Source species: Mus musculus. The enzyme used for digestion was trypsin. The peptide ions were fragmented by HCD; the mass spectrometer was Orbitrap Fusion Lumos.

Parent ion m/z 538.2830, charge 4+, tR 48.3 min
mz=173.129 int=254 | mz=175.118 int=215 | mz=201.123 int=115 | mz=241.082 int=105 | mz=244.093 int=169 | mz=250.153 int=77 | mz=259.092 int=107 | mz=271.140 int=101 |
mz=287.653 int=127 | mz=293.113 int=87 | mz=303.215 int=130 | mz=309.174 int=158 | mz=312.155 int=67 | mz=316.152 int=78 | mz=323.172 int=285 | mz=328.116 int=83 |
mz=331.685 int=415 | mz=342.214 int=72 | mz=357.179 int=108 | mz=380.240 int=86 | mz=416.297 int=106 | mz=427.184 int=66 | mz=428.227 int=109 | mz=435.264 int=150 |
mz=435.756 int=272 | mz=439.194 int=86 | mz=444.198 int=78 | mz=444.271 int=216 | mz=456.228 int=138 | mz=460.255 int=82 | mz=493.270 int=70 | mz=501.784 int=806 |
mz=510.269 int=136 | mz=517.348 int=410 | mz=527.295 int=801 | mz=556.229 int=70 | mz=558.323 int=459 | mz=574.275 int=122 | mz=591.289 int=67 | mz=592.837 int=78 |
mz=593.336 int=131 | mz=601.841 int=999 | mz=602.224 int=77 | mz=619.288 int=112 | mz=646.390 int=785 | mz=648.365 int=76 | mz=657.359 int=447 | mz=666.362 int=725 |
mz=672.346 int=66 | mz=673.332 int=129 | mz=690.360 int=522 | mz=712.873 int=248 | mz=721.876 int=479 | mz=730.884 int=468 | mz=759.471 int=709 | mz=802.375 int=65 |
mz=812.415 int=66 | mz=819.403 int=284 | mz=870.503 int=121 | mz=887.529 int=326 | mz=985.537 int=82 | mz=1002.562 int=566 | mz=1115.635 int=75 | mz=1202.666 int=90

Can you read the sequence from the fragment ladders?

From precursor m/z 538.2830 and charge 4+, the neutral mass comes to 2149.103 Da.

Here is the y series, read from the C-terminus and starting from water plus a proton (19.018):
y1 175.118: +156.100 = R
y2 303.215: +128.097 = K
y3 416.297: +113.082 = L/I
y4 517.348: +101.051 = T
y5 646.390: +129.042 = E
y6 759.471: +113.081 = L/I
y7 887.529: +128.058 = Q
y8 1002.562: +115.033 = D
y9 1115.635: +113.073 = L/I
y10 1202.666: +87.031 = S
MH+ - last y ion: 947.44 = an unassigned stretch

b ladder from the N-terminus, baseline proton = 1.007:
b(n) 342.214: +341.207 = an unassigned stretch
b(n) 527.295: +185.081 = a gap that fits A + N, or G + Q (order open)
b(n) 690.360: +163.065 = Y
b(n) 819.403: +129.043 = E

From b 819.403, y 1202.666 and the neutral mass: 129.05 = E

Result: {341.207}{185.081}YEESLDQLETLKR, incomplete where a mass is shown. L stands for leucine or isoleucine, which have the same mass.

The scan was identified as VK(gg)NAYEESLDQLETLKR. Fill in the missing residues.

341.207 = VK(gg) (calculated 341.206)
185.081 = NA (calculated 185.080)
Whole peptide: calculated 2149.102 Da, measured 2149.103.

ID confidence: 99%
Peak annotations:
  175.118 y1
  303.215 y2
  416.297 y3
  517.348 y4
  646.390 y5
  759.471 y6
  380.240 y6^2
  887.529 y7
  444.271 y7^2
  1002.562 y8
  501.784 y8^2
  1115.635 y9
  558.323 y9^2
  1202.666 y10
  601.841 y10^2
  666.362 y11^2
  730.884 y12^2
  812.415 y13^2
  342.214 b2
  527.295 b4
  690.360 b5
  819.403 b6
  870.503 y7-17
  435.264 y7-18^2
  435.756 y7-17^2
  985.537 y8-17
  493.270 y8-17^2
  592.837 y10-18^2
  593.336 y10-17^2
  657.359 y11-18^2
  721.876 y12-18^2
  510.269 b4-17
  672.346 b5-18
  673.332 b5-17
  802.375 b6-17
  173.129 SL-28 internal
  201.123 SL internal
  241.082 EE-18 internal
  244.093 DQ internal
  259.092 EE internal
  293.113 YE internal
  316.152 SLD internal
  357.179 LDQ internal
  428.227 K(gg)NA internal
  591.289 K(gg)NAY internal